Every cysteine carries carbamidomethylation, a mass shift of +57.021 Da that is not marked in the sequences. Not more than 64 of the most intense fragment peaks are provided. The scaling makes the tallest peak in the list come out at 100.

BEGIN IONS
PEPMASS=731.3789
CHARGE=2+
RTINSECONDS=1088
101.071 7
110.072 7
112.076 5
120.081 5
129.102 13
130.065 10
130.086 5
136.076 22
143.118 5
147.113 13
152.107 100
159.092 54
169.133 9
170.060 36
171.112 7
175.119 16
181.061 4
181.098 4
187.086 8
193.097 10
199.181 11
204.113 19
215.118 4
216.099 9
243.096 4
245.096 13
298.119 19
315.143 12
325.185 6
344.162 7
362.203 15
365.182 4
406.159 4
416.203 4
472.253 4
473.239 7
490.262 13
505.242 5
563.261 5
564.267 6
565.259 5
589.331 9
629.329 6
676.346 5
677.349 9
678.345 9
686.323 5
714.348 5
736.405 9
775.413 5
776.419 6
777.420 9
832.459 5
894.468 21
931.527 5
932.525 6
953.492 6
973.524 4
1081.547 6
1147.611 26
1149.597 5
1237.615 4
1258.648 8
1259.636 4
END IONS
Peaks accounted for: 159.09 [imm(W)]; 1147.61 [y10]; 894.47 [y8]; 298.12 [b2-NH3]; 362.20 [y3]; 490.26 [y4]; 147.11 [y1]; 129.10 [y1-H2O]; 315.14 [b2]; 589.33 [y5]; 736.41 [y6]; 1258.65 [y11-NH3]; 101.07 [imm(Q)]; 473.24 [y4-NH3]; 629.33 [y11-H2O++]; 120.08 [imm(F)]; 130.09 [y1-NH3]; 472.25 [y4-H2O]
Peptide: WQGK[+68.0262]GTFVQSQK
How sure: 0.99
Formula: C67H100N18O19
Precursor error: +1.4 ppm
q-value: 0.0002

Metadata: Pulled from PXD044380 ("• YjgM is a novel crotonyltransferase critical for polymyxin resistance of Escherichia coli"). The sample analysed here came from Escherichia coli. Experimental condition: material: whole-cell protein; genotype: wild type; extract: crotonyl-lysine peptide enrichment. The digesting enzyme was trypsin. How were the spectra acquired? On Q Exactive, using HCD.